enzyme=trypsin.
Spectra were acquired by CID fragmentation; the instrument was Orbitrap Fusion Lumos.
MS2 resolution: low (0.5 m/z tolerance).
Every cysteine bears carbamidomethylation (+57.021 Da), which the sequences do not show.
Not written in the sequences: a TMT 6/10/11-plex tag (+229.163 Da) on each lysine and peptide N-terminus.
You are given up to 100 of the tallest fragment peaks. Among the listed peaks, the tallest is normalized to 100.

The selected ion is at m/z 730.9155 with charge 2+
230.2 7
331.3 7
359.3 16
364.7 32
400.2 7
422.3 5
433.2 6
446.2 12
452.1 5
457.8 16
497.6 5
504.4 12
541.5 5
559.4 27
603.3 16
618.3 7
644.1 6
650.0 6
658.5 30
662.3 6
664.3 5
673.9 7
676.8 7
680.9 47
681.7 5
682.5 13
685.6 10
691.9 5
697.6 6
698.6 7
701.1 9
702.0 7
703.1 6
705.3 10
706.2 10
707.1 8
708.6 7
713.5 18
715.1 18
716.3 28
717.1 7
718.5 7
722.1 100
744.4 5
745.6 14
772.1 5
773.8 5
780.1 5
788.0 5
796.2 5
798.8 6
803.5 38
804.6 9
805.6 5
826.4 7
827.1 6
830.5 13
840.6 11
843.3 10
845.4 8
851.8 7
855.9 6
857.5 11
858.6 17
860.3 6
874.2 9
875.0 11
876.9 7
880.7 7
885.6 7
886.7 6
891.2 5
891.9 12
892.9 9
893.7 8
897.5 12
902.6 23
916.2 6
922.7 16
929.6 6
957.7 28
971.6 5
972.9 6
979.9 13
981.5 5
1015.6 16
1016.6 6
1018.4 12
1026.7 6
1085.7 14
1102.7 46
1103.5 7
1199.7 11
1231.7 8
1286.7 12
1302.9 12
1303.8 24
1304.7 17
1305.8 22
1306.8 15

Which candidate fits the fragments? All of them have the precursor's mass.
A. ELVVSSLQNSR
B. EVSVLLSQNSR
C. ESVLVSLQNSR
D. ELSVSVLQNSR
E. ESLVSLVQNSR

Option: E; peptide: ESLVSLVQNSR.

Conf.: 0.99
Ion assignments:
a(1)+: 331.3
b(1)+: 359.3
b(2)+: 446.2
y(4)+: 504.4
b(3)-H2O+: 541.5
b(3)+: 559.4
y(5)+: 603.3
b(4)+: 658.5
y(6)+: 716.3
precursor-H2O++: 722.1
b(5)+: 745.6
y(7)+: 803.5
y(7)+ isotope: 804.6
a(6)+: 830.5
b(6)-H2O+: 840.6
b(6)+: 858.6
y(8)-NH3+: 885.6
y(8)+: 902.6
b(7)+: 957.7
y(9)+: 1015.6
y(9)+ isotope: 1016.6
b(8)+: 1085.7
y(10)+: 1102.7
y(10)+ isotope: 1103.5
b(9)+: 1199.7
b(10)+: 1286.7